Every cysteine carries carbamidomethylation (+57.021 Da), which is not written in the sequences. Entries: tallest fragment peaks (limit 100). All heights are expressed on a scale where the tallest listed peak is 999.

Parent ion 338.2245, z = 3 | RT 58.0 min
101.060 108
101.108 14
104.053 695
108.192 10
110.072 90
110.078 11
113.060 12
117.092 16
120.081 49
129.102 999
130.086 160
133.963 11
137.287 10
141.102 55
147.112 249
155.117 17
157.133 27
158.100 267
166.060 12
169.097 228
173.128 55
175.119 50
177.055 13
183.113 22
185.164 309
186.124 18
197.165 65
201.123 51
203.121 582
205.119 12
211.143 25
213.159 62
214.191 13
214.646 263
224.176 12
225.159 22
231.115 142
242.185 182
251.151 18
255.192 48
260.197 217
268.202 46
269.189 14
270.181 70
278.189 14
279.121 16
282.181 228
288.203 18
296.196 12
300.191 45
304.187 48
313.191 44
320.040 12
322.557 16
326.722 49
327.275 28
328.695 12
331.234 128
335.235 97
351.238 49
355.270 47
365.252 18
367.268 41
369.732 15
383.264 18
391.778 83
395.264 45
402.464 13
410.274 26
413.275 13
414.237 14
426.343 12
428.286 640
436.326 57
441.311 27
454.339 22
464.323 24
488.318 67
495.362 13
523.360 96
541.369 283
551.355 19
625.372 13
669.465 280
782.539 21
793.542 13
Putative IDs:
  MVIKLPALK: 99%
PTMs: none
Molecular formula: C48H89N11O10S
Calculated mass: 1011.6515 Da
Mass error: +0.2 ppm
Share of listed intensity explained: 76%
Bond coverage: 8 of 8
Neutral mass: 1011.652 Da
Annotated peaks: 129.102: y1-H2O, 104.053: imm(M), 428.286: y4, 203.121: a2, 185.164: int(VI-CO), 541.369: y5, 669.465: y6, 214.646: y4++, 147.112: y1, 169.097: int(PA), 282.181: int(LPA), 260.197: y2, 242.185: y2-H2O, 130.086: y1-NH3, 231.115: b2, 331.234: y3, 335.235: y6++, 391.778: y7++, 213.159: int(VI), 141.102: int(PA-CO), 326.722: y6-NH3++, 355.270: int(IKL), 395.264: int(LPAL), 441.311: y8++, 410.274: y4-H2O, 211.143: int(LP), 454.339: int(VIKL), 383.264: y7-NH3++, 101.108: imm(K)

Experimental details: The material is from Homo sapiens. Recorded for this sample: material: ejaculated spermatozoa. Enzyme: trypsin. Ion dissociation was performed by HCD.